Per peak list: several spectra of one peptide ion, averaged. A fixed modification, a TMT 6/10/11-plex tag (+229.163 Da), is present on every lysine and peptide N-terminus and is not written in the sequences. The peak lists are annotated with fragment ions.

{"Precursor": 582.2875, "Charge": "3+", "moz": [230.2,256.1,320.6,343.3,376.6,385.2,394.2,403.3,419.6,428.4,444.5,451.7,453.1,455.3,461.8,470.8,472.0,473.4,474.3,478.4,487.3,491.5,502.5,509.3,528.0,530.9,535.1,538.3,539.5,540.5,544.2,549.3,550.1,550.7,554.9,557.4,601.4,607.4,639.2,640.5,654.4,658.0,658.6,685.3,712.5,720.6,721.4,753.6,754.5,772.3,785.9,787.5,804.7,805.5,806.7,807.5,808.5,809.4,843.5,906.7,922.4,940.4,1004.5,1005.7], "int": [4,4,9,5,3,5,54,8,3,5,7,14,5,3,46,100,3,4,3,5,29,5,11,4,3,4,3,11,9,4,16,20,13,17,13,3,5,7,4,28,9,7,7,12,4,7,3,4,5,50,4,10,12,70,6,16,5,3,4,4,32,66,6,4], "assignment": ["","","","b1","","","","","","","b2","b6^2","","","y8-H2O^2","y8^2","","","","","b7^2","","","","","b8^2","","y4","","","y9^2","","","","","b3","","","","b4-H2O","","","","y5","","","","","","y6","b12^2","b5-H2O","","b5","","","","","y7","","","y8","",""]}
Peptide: LTLTM(ox)PASM(ox)SM(ox)ER
Chance of being right: 99%
Runners-up: none close
Modifications: oxidation on M5, oxidation on M9 and oxidation on M11 | Formula: C68[13C]4H126N17[15N]O25S3 | Matched intensity: 56% | From protein: Cysteine synthase (P80608) | Organism: Zea mays | Stretches of unproven order: S10-E12

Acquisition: organism=Zea mays. Fragmentation method: CID. The fragment scans are low resolution (about ±0.5 m/z).